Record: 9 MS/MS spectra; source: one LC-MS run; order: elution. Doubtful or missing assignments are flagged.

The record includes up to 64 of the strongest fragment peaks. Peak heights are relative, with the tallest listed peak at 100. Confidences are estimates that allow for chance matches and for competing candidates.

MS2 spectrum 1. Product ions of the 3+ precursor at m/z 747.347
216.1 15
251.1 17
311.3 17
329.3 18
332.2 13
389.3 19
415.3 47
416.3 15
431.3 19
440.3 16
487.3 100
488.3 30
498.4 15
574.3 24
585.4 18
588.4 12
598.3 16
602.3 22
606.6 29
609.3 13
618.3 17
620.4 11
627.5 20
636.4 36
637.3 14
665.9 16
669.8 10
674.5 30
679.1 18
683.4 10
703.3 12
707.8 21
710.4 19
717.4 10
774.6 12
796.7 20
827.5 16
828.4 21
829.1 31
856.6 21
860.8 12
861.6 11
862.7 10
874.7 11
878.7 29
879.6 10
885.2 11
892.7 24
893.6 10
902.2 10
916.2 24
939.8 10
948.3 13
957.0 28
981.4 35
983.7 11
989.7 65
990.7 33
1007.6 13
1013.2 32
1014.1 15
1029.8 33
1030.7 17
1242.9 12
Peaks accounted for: nothing assigned
Peptide candidates: no confident match

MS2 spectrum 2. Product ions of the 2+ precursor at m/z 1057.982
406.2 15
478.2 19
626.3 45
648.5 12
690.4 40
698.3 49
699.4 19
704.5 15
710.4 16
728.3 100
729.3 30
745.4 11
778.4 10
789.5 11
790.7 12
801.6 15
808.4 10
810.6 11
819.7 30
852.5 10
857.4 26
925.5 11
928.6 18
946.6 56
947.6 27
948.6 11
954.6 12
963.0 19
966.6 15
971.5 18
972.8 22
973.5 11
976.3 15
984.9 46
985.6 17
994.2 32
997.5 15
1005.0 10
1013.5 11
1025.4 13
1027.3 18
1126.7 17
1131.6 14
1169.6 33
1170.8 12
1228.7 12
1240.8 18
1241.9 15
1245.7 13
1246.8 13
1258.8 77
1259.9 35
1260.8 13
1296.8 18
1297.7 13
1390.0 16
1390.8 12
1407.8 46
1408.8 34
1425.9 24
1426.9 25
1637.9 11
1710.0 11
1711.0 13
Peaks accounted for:
y4	406.2
y6	648.5
y9	946.6
y12	1258.8
y15	1637.9
y15++	819.7
b4	478.2
b6	728.3
b7	857.4
b8	954.6
b10	1169.6
b15	1710.0
b18++	984.9
y7-NH3	745.4
y9-H2O	928.6
b6-H2O	710.4
a9	1013.5
b6 iso1	729.3
y9 iso1	947.6
b10 iso1	1170.8
y12 iso1	1259.9
b15 iso1	1711.0
Peptide candidates:
1. ISYNPDEPSKPSNIESATK plus a calcium ion in place of two protons (+37.947 Da), site not determined [very likely, 90%]

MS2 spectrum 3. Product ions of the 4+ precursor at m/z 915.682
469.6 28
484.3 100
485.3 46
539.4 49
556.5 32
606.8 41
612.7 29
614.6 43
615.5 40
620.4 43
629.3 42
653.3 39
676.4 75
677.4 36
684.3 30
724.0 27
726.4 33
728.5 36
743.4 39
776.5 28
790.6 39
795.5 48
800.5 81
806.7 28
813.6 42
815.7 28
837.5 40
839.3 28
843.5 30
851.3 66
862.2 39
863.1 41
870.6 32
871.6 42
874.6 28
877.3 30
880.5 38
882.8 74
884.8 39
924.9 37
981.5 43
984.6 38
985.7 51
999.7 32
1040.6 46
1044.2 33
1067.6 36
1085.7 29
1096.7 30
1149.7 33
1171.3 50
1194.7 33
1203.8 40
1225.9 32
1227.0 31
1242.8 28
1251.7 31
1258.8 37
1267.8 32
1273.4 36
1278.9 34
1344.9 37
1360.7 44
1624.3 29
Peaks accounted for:
y4	539.4
y5	676.4
y6	790.6
y8	1040.6
y9++	556.5
y16++	984.6
b4	484.3
b6	726.4
b7	813.6
b8	999.7
b15++	882.8
y21-H2O+++	839.3
b7-H2O	795.5
y5 iso1	677.4
Peptide candidates:
1. LRVDKNSWQEGDTYAC(pam)VVM(ox)HEALHNHYTQK [likely, 65%]

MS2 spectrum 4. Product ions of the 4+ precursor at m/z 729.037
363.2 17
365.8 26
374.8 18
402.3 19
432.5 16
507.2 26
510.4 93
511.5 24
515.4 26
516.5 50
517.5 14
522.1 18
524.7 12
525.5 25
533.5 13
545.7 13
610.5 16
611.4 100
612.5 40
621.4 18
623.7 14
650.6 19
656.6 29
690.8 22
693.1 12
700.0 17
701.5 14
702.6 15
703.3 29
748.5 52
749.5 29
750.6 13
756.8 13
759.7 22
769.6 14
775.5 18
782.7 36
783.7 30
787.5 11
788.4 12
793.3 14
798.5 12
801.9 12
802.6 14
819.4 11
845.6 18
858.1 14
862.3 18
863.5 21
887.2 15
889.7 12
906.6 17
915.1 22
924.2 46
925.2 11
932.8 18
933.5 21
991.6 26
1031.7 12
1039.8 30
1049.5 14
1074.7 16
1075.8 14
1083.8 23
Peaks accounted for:
y3	363.2
y4	510.4
y5	611.4
y6	748.5
y7	863.5
y8	1049.5
b7	787.5
b15++	801.9
b19++	1083.8
b5-H2O or y8++	525.5
y4 iso1	511.5
y5 iso1	612.5
Peptide candidates:
1. EVVKSEDGSDC(cam)GDADFDWDHTFSTR plus a potassium ion in place of a proton (+37.956 Da), site not determined [very likely, 90%]

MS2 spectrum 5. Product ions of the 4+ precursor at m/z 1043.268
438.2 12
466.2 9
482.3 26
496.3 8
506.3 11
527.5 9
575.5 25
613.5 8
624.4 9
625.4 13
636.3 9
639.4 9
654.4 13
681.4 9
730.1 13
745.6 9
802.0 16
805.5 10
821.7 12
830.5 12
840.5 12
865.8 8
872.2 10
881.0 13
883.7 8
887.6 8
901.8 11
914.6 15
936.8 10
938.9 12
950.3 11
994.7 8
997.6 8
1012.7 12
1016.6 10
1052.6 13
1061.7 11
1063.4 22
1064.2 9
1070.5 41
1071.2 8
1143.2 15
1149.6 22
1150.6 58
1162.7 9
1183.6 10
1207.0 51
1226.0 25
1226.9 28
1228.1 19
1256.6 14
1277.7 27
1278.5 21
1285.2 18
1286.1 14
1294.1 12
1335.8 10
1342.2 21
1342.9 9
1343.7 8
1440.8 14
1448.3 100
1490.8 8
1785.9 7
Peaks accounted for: nothing assigned
Peptide candidates: unidentified

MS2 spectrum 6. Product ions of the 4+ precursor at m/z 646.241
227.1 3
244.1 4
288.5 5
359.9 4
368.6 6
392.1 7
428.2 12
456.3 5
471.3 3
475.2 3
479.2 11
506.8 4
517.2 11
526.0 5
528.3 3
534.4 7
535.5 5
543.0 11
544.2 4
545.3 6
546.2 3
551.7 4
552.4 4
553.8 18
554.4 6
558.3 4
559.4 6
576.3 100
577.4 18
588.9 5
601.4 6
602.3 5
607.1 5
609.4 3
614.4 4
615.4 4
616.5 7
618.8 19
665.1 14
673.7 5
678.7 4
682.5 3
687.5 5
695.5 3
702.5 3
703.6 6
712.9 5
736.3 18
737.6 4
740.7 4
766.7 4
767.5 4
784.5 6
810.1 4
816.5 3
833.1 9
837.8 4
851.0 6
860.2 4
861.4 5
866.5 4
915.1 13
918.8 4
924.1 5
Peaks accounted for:
y3	392.1
y4	479.2
y5	576.3
y6	736.3
y10++	618.8
y5-H2O	558.3
b11-H2O++	665.1
b15-H2O++	915.1
y5 iso1	577.4
Peptide candidates:
1. ETGWPFC(cam)ADEDWGEKC(cam)PSGC(cam)R plus a calcium ion in place of two protons (+37.947 Da), site not determined [very likely, 90%]

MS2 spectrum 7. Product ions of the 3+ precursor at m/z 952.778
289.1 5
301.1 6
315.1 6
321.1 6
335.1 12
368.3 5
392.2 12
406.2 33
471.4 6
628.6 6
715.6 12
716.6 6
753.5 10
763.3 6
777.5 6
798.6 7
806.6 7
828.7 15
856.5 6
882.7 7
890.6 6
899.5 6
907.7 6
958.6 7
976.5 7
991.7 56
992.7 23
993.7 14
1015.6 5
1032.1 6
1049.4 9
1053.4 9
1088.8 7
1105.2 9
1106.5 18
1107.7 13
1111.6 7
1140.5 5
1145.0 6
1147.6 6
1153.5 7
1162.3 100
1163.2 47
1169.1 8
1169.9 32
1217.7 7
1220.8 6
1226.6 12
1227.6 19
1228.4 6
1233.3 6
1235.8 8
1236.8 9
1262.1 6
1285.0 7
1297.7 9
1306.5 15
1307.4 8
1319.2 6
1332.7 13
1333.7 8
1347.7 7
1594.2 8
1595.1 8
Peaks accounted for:
y2	289.1
y5	628.6
y6	715.6
y7	828.7
y8	991.7
y9	1106.5
y10	1235.8
y17++	1049.4
y19++	1162.3
b2	335.1
b3	406.2
b8	976.5
y9-H2O	1088.8
b8-H2O	958.6
b22-H2O++ or y22-H2O++	1332.7
y6 iso1	716.6
y8 iso1	992.7
y9 iso1	1107.7
Peptide candidates:
1. C(pam)C(cam)AKPESERMPC(cam)TEDYLSLILNR [likely, 75%]

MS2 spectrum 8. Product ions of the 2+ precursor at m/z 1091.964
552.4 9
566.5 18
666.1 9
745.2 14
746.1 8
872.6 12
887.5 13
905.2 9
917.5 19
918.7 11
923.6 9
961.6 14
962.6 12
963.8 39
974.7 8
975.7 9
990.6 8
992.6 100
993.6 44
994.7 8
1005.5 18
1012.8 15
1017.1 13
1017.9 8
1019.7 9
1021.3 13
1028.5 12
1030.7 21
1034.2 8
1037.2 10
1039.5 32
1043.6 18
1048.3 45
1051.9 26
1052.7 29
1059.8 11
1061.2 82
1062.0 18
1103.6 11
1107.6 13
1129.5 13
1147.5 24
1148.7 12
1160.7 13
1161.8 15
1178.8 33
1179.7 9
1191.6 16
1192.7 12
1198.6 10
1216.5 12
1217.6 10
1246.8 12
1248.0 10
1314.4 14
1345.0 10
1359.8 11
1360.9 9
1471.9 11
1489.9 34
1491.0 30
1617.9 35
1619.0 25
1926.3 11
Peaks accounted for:
y8	992.6
y9	1107.6
y10	1178.8
b9	1005.5
b11	1191.6
y7-H2O	917.5
y8-H2O	974.7
y10-H2O	1160.7
y7-H2O iso1	918.7
y8 iso1	993.6
y10 iso1	1179.7
b11 iso1	1192.7
Peptide candidates:
1. YGTTTSQLDADGSYFLYSR with a calcium ion in place of two protons (+37.947 Da) (unlocalised) [toss-up, 40%]

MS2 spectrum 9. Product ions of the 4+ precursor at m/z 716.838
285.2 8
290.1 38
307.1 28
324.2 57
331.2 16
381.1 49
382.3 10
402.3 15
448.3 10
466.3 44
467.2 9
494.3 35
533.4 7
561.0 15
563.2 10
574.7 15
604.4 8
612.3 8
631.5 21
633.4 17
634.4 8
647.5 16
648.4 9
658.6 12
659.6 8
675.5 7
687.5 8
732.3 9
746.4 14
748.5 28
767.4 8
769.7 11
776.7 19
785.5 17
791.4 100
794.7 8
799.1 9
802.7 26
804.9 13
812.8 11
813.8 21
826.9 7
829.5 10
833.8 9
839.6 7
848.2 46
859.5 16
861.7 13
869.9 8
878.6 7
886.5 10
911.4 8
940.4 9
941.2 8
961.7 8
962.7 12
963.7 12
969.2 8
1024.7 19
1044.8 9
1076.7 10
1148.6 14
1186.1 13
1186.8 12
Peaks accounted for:
y4	402.3
y5	533.4
y6	647.5
y7	748.5
y8	861.7
y10	1076.7
y15++	813.8
y16++	869.9
y18++	1044.8
y21++	1186.1
y21+++	791.4
y23+++	848.2
b2	324.2
b3	381.1
b4	494.3
b8	940.4
a4	466.3
b3 iso1	382.3
Peptide candidates:
1. YC(cam)GIPGEYWLGNDKISQLTNMGPTK plus a sodium ion in place of a proton (+21.982 Da), site not determined [very likely, 90%]

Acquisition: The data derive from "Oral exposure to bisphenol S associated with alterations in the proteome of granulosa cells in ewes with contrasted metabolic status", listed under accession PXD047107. The sample analysed here came from Ovis aries. The study examines how chronic oral bisphenol S exposure (0 or 50 µg/kg/day) affects the granulosa cell proteome of ewes on restricted or well-fed diets, in a 2x2 design with 4 pooled biological replicates per group. Enzymatic digestion was performed using trypsin. The mass spectrometer used for acquisition was LTQ Orbitrap Velos. MS2 resolution: low (0.5 m/z tolerance).